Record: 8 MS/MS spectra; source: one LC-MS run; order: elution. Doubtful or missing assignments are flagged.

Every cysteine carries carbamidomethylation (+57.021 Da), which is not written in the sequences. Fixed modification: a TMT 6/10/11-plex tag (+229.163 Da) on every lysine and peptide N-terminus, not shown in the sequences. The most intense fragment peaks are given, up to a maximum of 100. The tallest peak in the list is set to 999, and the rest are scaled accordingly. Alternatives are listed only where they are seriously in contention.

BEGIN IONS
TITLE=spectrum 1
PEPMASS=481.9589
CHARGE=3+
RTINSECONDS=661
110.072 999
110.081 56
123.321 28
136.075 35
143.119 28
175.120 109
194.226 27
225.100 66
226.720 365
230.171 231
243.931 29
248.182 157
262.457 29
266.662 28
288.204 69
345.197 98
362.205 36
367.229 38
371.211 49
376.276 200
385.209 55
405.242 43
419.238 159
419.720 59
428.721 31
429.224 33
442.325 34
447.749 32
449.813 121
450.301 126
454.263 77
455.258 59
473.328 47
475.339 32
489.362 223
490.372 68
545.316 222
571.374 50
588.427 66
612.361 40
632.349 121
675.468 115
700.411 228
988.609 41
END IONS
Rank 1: TVDSHSVLK
Certainty: high
Other candidates: none close
What each peak is:
y1	376.276
y2	489.362
y3	588.427
y4	675.468
b3	545.316
b4	632.349
b5++	385.209
b6++	428.721
b6-H2O++	419.720
internal SH	225.100
Imm-H	110.072
tag ion	230.171
b6++ M+1	429.224
y2 M+1	490.372

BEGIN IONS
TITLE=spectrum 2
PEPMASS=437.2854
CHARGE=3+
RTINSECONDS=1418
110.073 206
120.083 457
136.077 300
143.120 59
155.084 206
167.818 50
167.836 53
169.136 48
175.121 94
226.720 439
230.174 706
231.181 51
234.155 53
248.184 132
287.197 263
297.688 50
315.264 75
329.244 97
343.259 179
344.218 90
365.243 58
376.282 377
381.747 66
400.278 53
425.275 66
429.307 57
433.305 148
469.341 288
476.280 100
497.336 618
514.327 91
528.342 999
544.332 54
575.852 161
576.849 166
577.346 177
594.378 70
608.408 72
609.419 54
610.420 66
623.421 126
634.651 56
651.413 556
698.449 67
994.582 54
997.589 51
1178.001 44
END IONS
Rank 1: no reliable match

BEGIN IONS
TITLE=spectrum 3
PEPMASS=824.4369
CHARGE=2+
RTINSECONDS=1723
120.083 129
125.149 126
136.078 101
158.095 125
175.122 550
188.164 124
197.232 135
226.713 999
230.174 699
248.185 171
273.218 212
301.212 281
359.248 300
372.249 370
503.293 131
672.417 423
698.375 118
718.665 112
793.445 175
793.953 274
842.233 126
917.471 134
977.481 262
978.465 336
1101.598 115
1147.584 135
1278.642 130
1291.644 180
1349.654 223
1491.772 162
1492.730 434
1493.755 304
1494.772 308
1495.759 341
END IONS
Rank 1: none found

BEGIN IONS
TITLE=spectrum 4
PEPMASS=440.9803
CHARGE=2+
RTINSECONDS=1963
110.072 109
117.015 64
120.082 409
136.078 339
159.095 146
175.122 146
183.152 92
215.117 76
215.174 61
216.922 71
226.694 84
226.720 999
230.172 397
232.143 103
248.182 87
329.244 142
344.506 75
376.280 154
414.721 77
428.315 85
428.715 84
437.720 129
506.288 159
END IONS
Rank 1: none found

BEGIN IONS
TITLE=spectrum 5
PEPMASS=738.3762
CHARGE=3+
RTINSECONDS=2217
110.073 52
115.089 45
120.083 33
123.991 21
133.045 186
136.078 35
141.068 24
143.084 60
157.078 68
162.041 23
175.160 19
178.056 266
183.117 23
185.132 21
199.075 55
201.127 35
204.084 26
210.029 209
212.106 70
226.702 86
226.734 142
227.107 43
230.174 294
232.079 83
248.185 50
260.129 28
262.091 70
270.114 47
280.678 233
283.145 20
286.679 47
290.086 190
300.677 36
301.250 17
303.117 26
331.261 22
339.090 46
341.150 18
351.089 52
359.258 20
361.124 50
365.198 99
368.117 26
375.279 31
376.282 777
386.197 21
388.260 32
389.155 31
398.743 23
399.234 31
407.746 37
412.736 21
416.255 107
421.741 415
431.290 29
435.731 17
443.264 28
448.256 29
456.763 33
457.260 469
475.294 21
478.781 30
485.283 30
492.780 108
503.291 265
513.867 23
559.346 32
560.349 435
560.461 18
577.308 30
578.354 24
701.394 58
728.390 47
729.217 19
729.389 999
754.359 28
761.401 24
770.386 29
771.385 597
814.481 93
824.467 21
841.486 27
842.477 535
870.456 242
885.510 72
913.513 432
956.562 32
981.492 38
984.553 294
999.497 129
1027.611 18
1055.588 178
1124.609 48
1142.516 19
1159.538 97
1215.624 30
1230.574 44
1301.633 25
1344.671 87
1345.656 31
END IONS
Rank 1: EEDAPVLDDDALNDLIAR
Certainty: low
Other candidates: none close
What each peak is:
y6	701.394
y7	814.481
y7++	407.746
y8	885.510
y8++	443.264
y11	1230.574
y14++	770.386
b5	771.385
b6	870.456
y7-H2O++	398.743
y7-NH3++	399.234
y14-H2O++	761.401
tag ion	230.174

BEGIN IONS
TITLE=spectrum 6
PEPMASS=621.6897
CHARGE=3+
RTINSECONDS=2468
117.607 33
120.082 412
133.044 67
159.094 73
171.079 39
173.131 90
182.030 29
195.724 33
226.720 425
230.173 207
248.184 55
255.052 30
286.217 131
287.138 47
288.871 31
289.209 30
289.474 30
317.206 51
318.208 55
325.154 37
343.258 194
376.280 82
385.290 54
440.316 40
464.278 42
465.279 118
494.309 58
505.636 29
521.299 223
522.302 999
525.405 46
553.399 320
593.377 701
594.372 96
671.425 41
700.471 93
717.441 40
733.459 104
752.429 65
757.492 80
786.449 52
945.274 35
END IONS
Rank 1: unknown

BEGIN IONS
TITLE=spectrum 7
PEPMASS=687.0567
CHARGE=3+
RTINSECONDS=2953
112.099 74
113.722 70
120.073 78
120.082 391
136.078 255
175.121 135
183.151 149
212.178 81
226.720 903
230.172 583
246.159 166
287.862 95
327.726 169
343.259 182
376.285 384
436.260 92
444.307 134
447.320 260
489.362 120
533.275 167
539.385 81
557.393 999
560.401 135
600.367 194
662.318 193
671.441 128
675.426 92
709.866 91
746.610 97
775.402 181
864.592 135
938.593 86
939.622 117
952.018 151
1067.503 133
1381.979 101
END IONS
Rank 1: ITLPPIQEYLESAEAR
Certainty: very high
Other candidates: none close
What each peak is:
y1	175.121
y2	246.159
y5	533.275
y6	662.318
y7	775.402
b1	343.259
b2	444.307
b3	557.393
b6	864.592
b3-H2O	539.385
internal PPIQ	436.260
Imm-Y	136.078
tag ion	230.172

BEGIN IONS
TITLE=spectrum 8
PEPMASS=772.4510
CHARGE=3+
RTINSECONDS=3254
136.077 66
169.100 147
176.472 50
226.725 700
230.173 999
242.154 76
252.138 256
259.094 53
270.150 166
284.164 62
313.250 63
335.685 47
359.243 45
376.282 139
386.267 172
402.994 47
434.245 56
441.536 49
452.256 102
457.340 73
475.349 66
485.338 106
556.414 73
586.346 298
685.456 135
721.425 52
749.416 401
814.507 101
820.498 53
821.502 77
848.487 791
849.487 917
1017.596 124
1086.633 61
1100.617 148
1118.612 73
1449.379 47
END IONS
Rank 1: no confident match

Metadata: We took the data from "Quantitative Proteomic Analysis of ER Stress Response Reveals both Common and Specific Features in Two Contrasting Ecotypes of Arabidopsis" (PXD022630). The sample was sourced from Arabidopsis thaliana. Recorded for this sample: material: whole seedlings. Proteins were cut into peptides with trypsin. Data were collected with HCD fragmentation on Q Exactive.